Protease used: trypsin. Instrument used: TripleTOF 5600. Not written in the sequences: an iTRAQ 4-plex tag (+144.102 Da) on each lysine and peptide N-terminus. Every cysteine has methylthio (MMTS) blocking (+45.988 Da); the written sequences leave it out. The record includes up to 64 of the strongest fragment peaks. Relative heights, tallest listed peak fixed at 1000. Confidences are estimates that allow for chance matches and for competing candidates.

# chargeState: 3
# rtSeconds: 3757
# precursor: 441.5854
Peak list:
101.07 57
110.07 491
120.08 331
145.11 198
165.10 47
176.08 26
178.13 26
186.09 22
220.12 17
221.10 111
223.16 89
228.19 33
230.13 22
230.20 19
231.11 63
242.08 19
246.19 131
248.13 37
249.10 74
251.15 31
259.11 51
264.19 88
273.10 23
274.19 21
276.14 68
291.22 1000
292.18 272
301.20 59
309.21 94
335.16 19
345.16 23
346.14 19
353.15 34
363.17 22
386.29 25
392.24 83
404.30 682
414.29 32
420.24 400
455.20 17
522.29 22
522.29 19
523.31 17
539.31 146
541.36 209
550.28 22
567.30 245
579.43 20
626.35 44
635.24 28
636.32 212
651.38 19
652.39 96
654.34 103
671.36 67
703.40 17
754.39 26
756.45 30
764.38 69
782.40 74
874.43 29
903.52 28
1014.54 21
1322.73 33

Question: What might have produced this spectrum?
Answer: FQFSQHIK [secure, 99%]

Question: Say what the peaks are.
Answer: imm H (110.07); imm F (120.08); cleaved tag (145.11); HI-CO internal (223.16); HI internal (251.15); a1 (264.19); y1-NH3 (274.19); QF internal (276.14); y1 (291.22); b1 (292.18); QFS-H2O internal (345.16); QFS internal (363.17); y2-H2O (386.29); a2 (392.24); y2 (404.30); b2 (420.24); a3 (539.31); y3 (541.36); b3-NH3 (550.28); b3 (567.30); a4 (626.35); b4-H2O (636.32); y4-NH3 (652.39); b4 (654.34); y5 (756.45); b5-H2O (764.38); b5 (782.40); y6 (903.52); b7-H2O (1014.54)

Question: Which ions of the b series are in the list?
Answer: b1, b2, b3, b4 and b5.